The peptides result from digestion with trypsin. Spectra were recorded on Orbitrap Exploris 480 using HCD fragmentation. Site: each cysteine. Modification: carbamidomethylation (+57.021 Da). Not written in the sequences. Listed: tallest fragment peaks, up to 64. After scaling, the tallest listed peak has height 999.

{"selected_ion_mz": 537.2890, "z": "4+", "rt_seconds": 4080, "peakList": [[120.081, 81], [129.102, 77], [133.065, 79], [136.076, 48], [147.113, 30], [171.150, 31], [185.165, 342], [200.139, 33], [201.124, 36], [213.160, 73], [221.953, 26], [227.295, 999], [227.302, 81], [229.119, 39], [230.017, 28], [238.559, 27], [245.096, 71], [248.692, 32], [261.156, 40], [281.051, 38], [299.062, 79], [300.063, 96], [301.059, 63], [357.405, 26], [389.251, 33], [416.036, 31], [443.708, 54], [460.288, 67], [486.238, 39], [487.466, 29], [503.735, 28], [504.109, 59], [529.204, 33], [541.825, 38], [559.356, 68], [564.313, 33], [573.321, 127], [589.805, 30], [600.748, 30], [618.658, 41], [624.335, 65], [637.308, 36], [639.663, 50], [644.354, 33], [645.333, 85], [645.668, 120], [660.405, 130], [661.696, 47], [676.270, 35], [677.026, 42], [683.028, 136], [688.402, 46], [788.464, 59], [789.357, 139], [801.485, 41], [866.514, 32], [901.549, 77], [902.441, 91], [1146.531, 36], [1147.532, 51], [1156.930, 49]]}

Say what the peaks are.
147.113 [y1 +K]; 261.156 [y2 +N]; 389.251 [y3 +K]; 460.288 [y4 +A]; 559.356 [y5 +V]; 660.405 [y6 +T]; 788.464 [y7 +Q]; 901.549 [y8 +L]; 573.321 [y10²⁺ +PM(+15.99)]; 645.333 [y16³⁺]; 683.028 [y17³⁺ +L]; 213.160 [b2 +VL]; 129.102 [y1-H2O]; 564.313 [y10-H2O²⁺]; 185.165 [a2]; 486.238 [internal-PM(+15.99)LQ]; 529.204 [internal-DFEH]; 120.081 [imm. F]; 645.668 [y16³⁺ 13C]

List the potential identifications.
VLDFEHFLPM(+15.99)LQTVAKNK (secure, 99%)

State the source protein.
Myosin light polypeptide 6 (MYL6, P60660), residues 64 to 81.

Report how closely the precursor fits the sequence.
m/z (calc) = 537.2896; error = -1.1 ppm.